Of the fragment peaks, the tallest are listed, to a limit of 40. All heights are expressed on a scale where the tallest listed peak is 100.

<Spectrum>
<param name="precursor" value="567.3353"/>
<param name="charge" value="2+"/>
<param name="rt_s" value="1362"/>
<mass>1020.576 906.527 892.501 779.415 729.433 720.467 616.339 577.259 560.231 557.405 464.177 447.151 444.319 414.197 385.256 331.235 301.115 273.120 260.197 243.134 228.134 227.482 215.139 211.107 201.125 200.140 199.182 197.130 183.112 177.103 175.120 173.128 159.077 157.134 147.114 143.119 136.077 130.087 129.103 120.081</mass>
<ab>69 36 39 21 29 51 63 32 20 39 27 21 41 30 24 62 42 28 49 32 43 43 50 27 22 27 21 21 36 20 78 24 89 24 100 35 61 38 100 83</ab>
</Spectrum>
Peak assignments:
mz,ion
147.114,y(1)+ +K
260.197,y(2)+ +I
331.235,y(3)+ +A
444.319,y(4)+ +I
557.405,y(5)+ +L
720.467,y(6)+ +Y
906.527,y(7)+ +E[+57.0215]
1020.576,y(8)+ +N
228.134,b(2)+ +IN
414.197,b(3)+ +E[+57.0215]
577.259,b(4)+ +Y
129.103,y(1)-H2O+
130.087,y(1)-NH3+
211.107,b(2)-NH3+
560.231,b(4)-NH3+
200.140,a(2)+
273.120,int NE[+57.0215]-CO
301.115,int NE[+57.0215]
464.177,int NE[+57.0215]Y
136.077,imm. Y
Peptide: INE[+57.0215]YLIAIK
Reliability: highly likely
PTMs: carbamidomethylation on E3 | Chemical formula: C53H88N12O15 | Theoretical neutral mass: 1132.6492 Da | Intensity explained: 54% | Cleavages seen: 8 of 8 | Order not fixed by the main ion series: none

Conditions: Digestion was done with trypsin. The instrument in this experiment was Q Exactive HF; ions were fragmented by HCD.